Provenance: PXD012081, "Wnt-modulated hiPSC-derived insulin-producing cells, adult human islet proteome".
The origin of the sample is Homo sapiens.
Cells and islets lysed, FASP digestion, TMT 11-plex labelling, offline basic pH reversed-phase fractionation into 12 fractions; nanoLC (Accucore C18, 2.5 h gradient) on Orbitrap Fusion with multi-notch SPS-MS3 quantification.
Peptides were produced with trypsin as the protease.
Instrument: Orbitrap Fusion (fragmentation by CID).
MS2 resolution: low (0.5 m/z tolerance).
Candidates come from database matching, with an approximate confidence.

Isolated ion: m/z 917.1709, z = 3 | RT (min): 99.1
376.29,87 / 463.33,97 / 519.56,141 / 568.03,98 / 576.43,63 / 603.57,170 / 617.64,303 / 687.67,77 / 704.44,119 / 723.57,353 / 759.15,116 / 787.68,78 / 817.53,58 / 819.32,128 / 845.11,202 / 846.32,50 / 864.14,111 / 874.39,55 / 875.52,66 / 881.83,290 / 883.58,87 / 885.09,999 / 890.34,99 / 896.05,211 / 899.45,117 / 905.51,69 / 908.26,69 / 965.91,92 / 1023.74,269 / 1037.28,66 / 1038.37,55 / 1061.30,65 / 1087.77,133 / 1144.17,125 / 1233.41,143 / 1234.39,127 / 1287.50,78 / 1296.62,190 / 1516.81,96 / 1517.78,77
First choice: (+229.16)-GYK(+229.16)TEPVPDQDELDQLSK(+229.16) [99%]
Theoretical neutral mass: 2748.4790 Da
Precursor mass error: +4.3 ppm
Protein: Carboxypeptidase A1 (CPA1, P15085)
Species: Homo sapiens
Termini: one end was not made by the enzyme
Order taken from the database: G1-E5, P8-D9, E12-L13
Peak assignments: y1 376.29; y2 463.33; b5^2+ 519.56; b6^2+ 568.03; y3 576.43; b7^2+ 617.64; y4 704.44; b9^2+ 723.57; y11^2+ 759.15; b10^2+ 787.68; y5 819.32; b11^2+ 845.11; b13^2+ 965.91; b14^2+ 1023.74; b15^2+ 1087.77; b16^2+ 1144.17; y11 1516.81; y11 iso1 1517.78